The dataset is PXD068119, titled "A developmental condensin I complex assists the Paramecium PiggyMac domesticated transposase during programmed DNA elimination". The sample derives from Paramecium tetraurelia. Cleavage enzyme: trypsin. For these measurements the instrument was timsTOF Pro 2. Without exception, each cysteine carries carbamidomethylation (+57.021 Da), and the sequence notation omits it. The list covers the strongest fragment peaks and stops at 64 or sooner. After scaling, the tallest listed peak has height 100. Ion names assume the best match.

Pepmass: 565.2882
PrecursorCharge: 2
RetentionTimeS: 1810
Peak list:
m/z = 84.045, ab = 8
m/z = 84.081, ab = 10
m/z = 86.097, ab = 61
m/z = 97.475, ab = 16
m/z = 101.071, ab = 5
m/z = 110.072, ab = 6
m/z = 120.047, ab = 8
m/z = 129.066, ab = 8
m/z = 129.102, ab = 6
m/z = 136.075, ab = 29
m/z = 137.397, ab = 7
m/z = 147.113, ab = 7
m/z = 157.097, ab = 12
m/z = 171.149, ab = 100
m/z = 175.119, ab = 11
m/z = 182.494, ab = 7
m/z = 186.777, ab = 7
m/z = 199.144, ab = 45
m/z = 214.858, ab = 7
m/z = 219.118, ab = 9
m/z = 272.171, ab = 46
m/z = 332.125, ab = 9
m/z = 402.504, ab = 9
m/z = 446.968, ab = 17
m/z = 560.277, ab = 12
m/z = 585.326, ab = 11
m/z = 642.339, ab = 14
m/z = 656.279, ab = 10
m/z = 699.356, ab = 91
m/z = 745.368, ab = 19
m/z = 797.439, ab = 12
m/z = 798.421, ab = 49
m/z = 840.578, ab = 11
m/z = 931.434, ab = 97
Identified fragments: 84.045 immonium E-H2O, 86.097 immonium L/I, 171.149 a2, 175.119 y1, 199.144 b2, 272.171 y2, 585.326 y5, 745.368 y6, 931.434 y8
Shortlist:
1. VVADCALEPR (prob. 98%)
Modified residues: only the fixed ones
Matched intensity: 51%
Bonds covered: 5 of 9